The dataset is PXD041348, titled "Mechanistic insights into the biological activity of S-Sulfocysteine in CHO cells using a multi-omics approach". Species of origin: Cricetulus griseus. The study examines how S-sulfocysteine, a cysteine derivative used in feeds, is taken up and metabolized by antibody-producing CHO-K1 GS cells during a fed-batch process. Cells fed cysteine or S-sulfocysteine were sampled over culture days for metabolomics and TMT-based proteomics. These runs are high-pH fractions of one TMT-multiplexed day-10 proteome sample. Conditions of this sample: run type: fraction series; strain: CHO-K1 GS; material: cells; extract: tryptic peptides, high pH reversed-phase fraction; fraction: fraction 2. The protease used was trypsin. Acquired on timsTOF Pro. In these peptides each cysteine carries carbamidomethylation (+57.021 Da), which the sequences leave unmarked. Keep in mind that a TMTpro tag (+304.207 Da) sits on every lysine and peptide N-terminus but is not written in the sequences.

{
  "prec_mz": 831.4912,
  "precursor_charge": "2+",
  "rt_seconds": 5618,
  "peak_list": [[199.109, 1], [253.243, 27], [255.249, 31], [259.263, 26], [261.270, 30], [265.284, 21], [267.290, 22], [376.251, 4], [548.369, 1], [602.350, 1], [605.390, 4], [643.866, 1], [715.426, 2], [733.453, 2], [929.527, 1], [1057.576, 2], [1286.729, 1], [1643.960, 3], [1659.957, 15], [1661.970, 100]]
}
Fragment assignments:
- 376.251: b1
- 548.369: y2
- 602.350: b3
- 605.390: y3
- 643.866: y9^2+
- 715.426: b4
- 733.453: y4
- 929.527: b6
- 1057.576: b7
- 1286.729: y9
- 1661.970: precursor
Matches:
- APELDVQGPK: 90%
Mass error: +2.0 ppm | Intensity explained: 41% | Bonds covered: 6 of 9 | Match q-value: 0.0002 | Neutral mass: 1660.968 Da | Stretches of unproven order: P2-E3, D5-V6, P9-K10